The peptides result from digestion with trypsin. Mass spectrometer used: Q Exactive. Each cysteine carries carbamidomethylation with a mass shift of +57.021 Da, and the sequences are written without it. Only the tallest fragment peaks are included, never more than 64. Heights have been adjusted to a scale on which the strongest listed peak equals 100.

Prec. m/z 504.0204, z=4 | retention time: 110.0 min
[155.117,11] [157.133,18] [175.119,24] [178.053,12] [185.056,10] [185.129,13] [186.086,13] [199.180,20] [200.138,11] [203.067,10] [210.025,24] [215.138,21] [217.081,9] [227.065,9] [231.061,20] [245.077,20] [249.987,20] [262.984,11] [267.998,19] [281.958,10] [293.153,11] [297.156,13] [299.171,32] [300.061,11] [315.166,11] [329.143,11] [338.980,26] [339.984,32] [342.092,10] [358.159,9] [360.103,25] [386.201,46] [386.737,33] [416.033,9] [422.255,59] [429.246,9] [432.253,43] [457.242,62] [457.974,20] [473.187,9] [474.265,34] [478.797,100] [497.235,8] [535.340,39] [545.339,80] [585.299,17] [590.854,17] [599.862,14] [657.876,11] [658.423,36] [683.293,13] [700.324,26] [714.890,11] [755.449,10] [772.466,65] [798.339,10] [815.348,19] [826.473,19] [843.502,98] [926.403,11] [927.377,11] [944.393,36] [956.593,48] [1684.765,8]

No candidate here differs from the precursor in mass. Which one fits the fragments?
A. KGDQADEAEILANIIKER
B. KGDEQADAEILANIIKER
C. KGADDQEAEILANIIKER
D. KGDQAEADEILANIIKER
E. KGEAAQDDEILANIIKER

Select E (KGEAAQDDEILANIIKER).

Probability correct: 0.99
Fragment annotation:
y8++: 478.797
y7: 843.502
y4: 545.339
y6: 772.466
b5: 457.242
y7++: 422.255
y8: 956.593
b4: 386.201
y3: 432.253
y9++: 535.340
y5: 658.423
b9: 944.393
y6++: 386.737
int. LAN: 299.171
b7: 700.324
int. DDE: 360.103
y1: 175.119
int. DD: 231.061
int. DE: 245.077
y7-NH3: 826.473
b8: 815.348
int. LA-CO: 157.133
y10-H2O++: 590.854
b6: 585.299
y10++: 599.862
b3-H2O: 297.156
b7-NH3: 683.293
int. AN: 186.086
int. LA: 185.129
b3: 315.166
b6++: 293.153
y12++: 714.890
b9-NH3: 927.377
int. GEAA: 329.143
int. DDE-H2O: 342.092
int. DD-CO: 203.067
y6-NH3: 755.449
int. DEI: 358.159
int. DE-CO: 217.081
a5: 429.246
int. DDEI: 473.187
int. DE-H2O: 227.065